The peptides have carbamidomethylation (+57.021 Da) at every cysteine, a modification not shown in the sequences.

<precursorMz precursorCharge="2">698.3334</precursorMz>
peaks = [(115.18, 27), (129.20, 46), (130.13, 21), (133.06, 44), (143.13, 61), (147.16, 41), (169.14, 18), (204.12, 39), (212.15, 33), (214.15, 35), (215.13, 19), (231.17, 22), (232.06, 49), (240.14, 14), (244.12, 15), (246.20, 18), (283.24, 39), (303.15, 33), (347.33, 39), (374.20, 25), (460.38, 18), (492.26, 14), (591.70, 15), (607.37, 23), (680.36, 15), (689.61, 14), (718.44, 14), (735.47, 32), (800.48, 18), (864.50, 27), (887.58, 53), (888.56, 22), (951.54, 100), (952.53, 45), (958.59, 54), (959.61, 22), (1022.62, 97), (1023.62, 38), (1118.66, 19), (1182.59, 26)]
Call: AAACASEQM(+15.99)ITVK (99%)
Mods: oxidation on M9
Theoretical neutral mass: 1394.6534 Da
Share of listed intensity explained: 57%
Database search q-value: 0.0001
Precursor neutral mass: 1394.652 Da
Peak assignments: 147.16 (y1+) | 246.20 (y2+) | 347.33 (y3+) | 460.38 (y4+) | 607.37 (y5+) | 735.47 (y6+) | 864.50 (y7+) | 951.54 (y8+) | 1022.62 (y9+) | 1182.59 (y10+) | 591.70 (y10++) | 143.13 (b2+) | 214.15 (b3+) | 374.20 (b4+) | 129.20 (y1-H2O+) | 718.44 (y6-NH3+) | 115.18 (a2+) | 689.61 (p-H2O++) | 952.53 (y8+ 13C) | 1023.62 (y9+ 13C)

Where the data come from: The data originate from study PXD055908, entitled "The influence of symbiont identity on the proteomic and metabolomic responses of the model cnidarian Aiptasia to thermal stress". Organism of origin: Exaiptasia diaphana. Digestion enzyme: trypsin. Note that the data were acquired on Orbitrap Fusion Lumos with HCD fragmentation. Fragment m/z values are accurate only to about 0.5.